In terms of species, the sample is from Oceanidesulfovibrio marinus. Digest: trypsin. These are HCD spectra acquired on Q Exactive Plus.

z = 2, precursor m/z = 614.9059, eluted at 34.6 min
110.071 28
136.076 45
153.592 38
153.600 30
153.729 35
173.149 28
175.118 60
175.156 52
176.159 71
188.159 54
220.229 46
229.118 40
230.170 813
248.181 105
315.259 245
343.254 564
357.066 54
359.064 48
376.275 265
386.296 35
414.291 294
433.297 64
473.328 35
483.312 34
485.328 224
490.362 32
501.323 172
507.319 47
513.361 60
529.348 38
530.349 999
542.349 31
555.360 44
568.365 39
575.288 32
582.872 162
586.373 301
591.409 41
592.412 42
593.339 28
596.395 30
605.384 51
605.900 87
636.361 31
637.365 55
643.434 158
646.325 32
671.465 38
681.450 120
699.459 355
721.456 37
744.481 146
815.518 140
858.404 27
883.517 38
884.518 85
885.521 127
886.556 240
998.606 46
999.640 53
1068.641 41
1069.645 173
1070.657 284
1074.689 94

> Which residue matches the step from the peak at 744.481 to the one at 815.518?
gap=71.037; residue=alanine (A); residue mass=71.037

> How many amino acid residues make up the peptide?
It has 8 residues.

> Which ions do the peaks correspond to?
  530.349 y3
  230.170 tag ion
  343.254 b1
  699.459 b5
  586.373 b4
  414.291 b2
  376.275 y1
  315.259 a1
  886.556 y7
  485.328 b3
  643.434 y4
  744.481 y5
  815.518 y6
  681.450 b5-H2O
  605.900 precursor-H2O(2+)
  433.297 y2
  568.365 b4-H2O
  671.465 a5
  386.296 a2

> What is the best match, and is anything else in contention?
(+229.16)-LAATLPGK(+229.16)
Confidence in the match: very strong

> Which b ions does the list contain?
b1, b2, b3, b4 and b5.

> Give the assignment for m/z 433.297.
That peak, m/z 433.297, is y2: the last 2 residues (GK), charge 1+.

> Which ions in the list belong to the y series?
y1, y2, y3, y4, y5, y6 and y7.